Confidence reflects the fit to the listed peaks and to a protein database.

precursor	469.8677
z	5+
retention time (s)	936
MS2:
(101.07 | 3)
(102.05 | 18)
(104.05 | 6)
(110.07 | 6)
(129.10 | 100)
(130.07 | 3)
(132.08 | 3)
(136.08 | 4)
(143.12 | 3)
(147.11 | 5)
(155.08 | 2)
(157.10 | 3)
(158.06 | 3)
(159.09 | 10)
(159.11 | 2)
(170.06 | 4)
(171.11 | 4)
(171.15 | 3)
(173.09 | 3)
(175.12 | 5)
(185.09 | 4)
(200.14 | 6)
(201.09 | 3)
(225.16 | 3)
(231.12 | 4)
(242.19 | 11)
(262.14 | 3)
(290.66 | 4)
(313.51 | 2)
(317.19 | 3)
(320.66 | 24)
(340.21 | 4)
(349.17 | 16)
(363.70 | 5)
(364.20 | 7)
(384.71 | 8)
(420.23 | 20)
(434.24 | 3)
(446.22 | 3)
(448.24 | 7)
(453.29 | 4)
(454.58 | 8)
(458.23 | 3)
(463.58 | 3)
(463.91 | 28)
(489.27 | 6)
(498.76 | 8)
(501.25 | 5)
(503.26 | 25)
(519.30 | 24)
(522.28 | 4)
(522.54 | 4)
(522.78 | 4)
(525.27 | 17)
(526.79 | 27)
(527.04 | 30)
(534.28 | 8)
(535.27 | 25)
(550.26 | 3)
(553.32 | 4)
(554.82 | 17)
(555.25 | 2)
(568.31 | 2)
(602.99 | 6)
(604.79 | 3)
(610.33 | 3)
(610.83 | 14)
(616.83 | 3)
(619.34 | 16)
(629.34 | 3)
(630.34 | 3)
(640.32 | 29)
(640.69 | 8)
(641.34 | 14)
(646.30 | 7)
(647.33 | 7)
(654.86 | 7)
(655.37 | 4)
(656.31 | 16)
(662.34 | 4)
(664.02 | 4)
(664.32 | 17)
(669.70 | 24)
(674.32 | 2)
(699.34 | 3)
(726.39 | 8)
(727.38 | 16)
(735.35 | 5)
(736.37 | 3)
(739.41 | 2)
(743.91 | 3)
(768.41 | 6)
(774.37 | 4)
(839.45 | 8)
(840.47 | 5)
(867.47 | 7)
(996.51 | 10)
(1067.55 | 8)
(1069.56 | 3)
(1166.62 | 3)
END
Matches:
1) LKPSILRDGQEAVVAKHGEAAR [99%]
Calculated mass: 2344.2975 Da | Species: Akkermansia muciniphila | Observed mass: 2344.302 Da
Annotation: y6 = 640.32; y5 = 503.26; y19^3 = 669.70; y6^2 = 320.66; y10^2 = 519.30; y8^2 = 420.23; imm E = 102.05; b10^2 = 554.82; b11^2 = 619.34; b11-NH3^2 = 610.83; b2 = 242.19; y8 = 839.45; y7^2 = 384.71; y18^3 = 640.69; b12^2 = 654.86; y17^3 = 602.99; imm H = 110.07; y7 = 768.41; y1 = 175.12; y12-H2O^2 = 610.33; y3 = 317.19; imm Q = 101.07; b2-NH3 = 225.16; y9^3 = 313.51
Likely co-fragmented peptide: EAVKDMAESVSDK (3+, m/z 470.23): y1 = 147.11; b2 = 201.09; y2 = 262.14; y3 = 349.17; y4 = 448.24; y5 = 535.27; y6 = 664.32; b6 = 674.32; y7 = 735.35

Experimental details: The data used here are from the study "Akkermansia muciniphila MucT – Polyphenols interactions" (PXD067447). This sample is of Akkermansia muciniphila ATCC BAA-835 origin. Recorded for this sample: strain: MucT (ATCC BAA-835); material: cells; medium: basal medium; treatment: vehicle control; time: 21 h. Protease used: trypsin. For these measurements the instrument was Orbitrap Exploris 480 and fragmentation was done by HCD.